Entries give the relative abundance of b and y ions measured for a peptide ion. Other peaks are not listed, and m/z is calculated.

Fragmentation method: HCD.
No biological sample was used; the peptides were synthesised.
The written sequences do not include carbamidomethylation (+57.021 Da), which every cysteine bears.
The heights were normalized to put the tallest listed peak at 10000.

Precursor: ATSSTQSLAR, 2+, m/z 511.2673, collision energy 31
173.092 = 5894 (b(2))
175.119 = 3384 (y(1))
246.156 = 1947 (y(2))
260.124 = 144 (b(3))
287.669 = 188 (y(5)^2)
338.193 = 797 (y(6)^2)
347.156 = 249 (b(4))
359.240 = 772 (y(3))
381.709 = 203 (y(7)^2)
446.272 = 4238 (y(4))
448.204 = 192 (b(5))
475.749 = 437 (y(9)^2)
574.331 = 3760 (y(5))
675.378 = 3735 (y(6))
762.410 = 4246 (y(7))
847.416 = 119 (b(9))
849.442 = 10000 (y(8))
950.490 = 213 (y(9))

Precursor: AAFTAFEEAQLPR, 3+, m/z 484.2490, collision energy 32
136.589 = 970 (y(2)^2)
143.081 = 4407 (b(2))
175.119 = 6865 (y(1))
193.132 = 309 (y(3)^2)
257.161 = 311 (y(4)^2)
272.172 = 5864 (y(2))
290.150 = 693 (b(3))
385.256 = 7432 (y(3))
391.198 = 1266 (b(4))
421.722 = 227 (y(7)^2)
462.235 = 2927 (b(5))
495.256 = 621 (y(8)^2)
513.314 = 10000 (y(4))
581.299 = 1086 (y(10)^2)
584.352 = 5439 (y(5))
609.303 = 528 (b(6))
654.833 = 203 (y(11)^2)
713.394 = 5796 (y(6))
738.346 = 718 (b(7))
842.437 = 2012 (y(7))
867.388 = 115 (b(8))
989.505 = 992 (y(8))
1060.542 = 1060 (y(9))
1161.590 = 51 (y(10))

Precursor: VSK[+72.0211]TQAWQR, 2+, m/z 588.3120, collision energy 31
175.119 = 3098 (y(1))
187.108 = 1311 (b(2))
303.178 = 1781 (y(2))
344.680 = 46 (y(5)^2)
387.224 = 674 (b(3))
395.204 = 257 (y(6)^2)
488.271 = 515 (b(4))
489.257 = 2566 (y(3))
495.262 = 1289 (y(7)^2)
501.256 = 209 (b(8)^2)
538.778 = 461 (y(8)^2)
560.294 = 3110 (y(4))
616.330 = 184 (b(5))
687.367 = 348 (b(6))
688.353 = 3806 (y(5))
789.400 = 10000 (y(6))
873.446 = 32 (b(7))
989.516 = 2683 (y(7))
1001.505 = 145 (b(8))
1076.548 = 1844 (y(8))